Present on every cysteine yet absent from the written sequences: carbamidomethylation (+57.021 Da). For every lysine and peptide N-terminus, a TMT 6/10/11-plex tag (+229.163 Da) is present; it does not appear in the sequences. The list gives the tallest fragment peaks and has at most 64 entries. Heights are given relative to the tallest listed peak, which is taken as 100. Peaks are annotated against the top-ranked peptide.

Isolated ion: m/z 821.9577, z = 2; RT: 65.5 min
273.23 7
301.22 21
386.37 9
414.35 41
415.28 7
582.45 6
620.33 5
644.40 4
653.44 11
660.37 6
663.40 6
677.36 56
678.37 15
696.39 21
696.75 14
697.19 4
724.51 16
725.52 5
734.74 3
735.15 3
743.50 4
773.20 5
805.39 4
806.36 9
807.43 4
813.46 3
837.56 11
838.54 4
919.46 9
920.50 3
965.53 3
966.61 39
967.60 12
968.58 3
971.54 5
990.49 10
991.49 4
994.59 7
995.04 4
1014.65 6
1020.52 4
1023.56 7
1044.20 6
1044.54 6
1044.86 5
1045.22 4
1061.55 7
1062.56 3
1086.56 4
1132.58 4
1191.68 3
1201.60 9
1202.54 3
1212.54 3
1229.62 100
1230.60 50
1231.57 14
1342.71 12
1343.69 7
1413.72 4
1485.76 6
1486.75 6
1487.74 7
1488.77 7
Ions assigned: y5 (620.33); y6 +G (677.36); y7 +E (806.36); y8 +I (919.46); y9 +A (990.49); y10 +A (1061.55); y11 +A (1132.58); y12 +P (1229.62); y13 +L (1342.71); b1 +A (301.22); b2 +L (414.35); b4 +PA (582.45); b5 +A (653.44); b6 +A (724.51); b7 +I (837.56); b8 +E (966.61); b9 +G (1023.56); b11 +PA (1191.68); y6-NH3 (660.37); y10-NH3 (1044.54); y12-NH3 (1212.54); a1 (273.23); a2 (386.37); a6 (696.39); b2 isotope (415.28); y6 isotope (678.37); b6 isotope (725.52); y7 isotope (807.43); b7 isotope (838.54); y8 isotope (920.50); b8 isotope (967.60); y9 isotope (991.49); y10 isotope (1062.56); y12 isotope (1230.60); y13 isotope (1343.69)
Proposed peptide: ALPAAAIEGPAYNR
How sure: 0.99
Modifications: only the fixed ones; Elemental formula: C71[13C]4H120N19[15N]O21; Precursor error: -2.0 ppm; Share of listed intensity explained: 77%; Bonds covered: 10 of 13; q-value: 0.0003; Protein's organism: Bos taurus; Observed mass: 1641.901 Da

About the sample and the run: The study covers Homo sapiens and Bos taurus. The sample: material: eye lens; extract: tryptic peptides, high-pH reversed-phase fraction; fraction: 4. The digesting enzyme was trypsin. Spectra were recorded on Orbitrap Fusion Lumos using CID fragmentation. The fragment scans are low resolution (about ±0.5 m/z).